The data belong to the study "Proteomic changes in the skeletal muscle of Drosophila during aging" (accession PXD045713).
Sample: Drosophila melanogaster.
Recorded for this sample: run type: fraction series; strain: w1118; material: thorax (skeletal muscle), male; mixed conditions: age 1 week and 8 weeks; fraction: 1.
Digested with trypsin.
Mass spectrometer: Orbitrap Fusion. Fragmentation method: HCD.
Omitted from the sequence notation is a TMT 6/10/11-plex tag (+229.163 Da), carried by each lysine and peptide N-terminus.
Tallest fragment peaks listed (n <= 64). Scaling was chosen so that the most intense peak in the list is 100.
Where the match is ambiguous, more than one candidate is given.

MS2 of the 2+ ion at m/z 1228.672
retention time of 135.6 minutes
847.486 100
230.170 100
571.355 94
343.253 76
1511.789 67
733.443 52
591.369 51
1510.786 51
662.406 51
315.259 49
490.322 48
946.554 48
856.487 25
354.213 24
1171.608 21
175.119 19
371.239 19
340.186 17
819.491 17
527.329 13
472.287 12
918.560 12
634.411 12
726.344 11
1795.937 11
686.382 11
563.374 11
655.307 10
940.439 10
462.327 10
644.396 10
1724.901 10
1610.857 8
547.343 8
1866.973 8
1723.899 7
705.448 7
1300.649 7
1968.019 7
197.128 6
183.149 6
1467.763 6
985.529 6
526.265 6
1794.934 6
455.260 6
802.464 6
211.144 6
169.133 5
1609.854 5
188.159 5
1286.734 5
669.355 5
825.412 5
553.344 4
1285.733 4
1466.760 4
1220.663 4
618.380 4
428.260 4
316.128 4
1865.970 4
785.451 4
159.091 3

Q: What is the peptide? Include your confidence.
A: IFTAANVPIEWEAVDVTPVR, probability 99%

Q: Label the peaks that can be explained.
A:
Imm-W: 159.09
int(VP-CO): 169.13
y_1: 175.12
int(PI-CO): 183.15
int(VP): 197.13
int(PI): 211.14
tag ion: 230.17
a_1: 315.26
int(EW): 316.13
int(PIE): 340.19
b_1: 343.25
y_3-NH3: 354.21
y_3: 371.24
y_4-NH3: 455.26
a_2: 462.33
y_4: 472.29
b_2: 490.32
int(PIEW): 526.27
y_5-H2O: 553.34
a_3: 563.37
y_5: 571.36
b_3: 591.37
a_4: 634.41
b_4-H2O: 644.40
int(PIEWE): 655.31
b_4: 662.41
y_6-NH3: 669.36
y_6: 686.38
a_5: 705.45
int(PIEWEA): 726.34
b_5: 733.44
y_7: 785.45
a_6: 819.49
b_6: 847.49
y_8: 856.49
a_7: 918.56
b_7: 946.55
y_9: 985.53
y_10: 1171.61
b_10: 1285.73
b_10 isotope: 1286.73
y_11: 1300.65
y_13: 1510.79
y_13 isotope: 1511.79
y_14: 1609.85
y_14 isotope: 1610.86
y_15: 1723.90
y_15 isotope: 1724.90
y_16: 1794.93
y_16 isotope: 1795.94
y_17: 1865.97
y_17 isotope: 1866.97
b_16-NH3: 1968.02